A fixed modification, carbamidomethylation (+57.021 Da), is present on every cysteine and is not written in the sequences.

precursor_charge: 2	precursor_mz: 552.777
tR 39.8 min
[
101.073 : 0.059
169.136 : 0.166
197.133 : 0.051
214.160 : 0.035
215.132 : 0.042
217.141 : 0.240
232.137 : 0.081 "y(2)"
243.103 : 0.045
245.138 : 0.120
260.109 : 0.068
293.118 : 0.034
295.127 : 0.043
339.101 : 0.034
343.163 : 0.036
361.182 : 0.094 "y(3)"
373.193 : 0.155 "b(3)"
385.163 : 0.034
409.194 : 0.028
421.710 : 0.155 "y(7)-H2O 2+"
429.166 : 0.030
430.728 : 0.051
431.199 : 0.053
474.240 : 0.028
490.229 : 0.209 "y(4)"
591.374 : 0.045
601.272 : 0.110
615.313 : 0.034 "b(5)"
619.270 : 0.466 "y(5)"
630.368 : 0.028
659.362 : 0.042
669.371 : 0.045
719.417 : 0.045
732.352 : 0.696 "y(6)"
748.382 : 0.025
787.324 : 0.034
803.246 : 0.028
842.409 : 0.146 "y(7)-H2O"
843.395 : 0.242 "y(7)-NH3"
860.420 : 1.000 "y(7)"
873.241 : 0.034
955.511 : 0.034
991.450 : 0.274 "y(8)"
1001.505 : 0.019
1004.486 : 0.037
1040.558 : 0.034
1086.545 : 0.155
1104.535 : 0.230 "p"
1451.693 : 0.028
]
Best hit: IMQIEEEGR
Match confidence: 0.99
Next best: nothing close
Modifications: none | Intensity explained: 66% | Bond coverage: 7 of 8 | Measured neutral mass: 1103.539 Da | Residues whose order the peaks leave open: G8-R9

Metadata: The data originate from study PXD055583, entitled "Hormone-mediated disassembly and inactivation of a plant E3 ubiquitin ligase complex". The sample analysed here came from Arabidopsis thaliana. Samples loaded on concentrator gel, in-gel trypsin digestion (Bruker Proteineer); nanoLC on BEH C18 column, 150 min gradient; TripleTOF 5600, positive ESI, information-dependent acquisition. Digestion enzyme: trypsin. The experiment used TripleTOF 5600 as its mass spectrometer.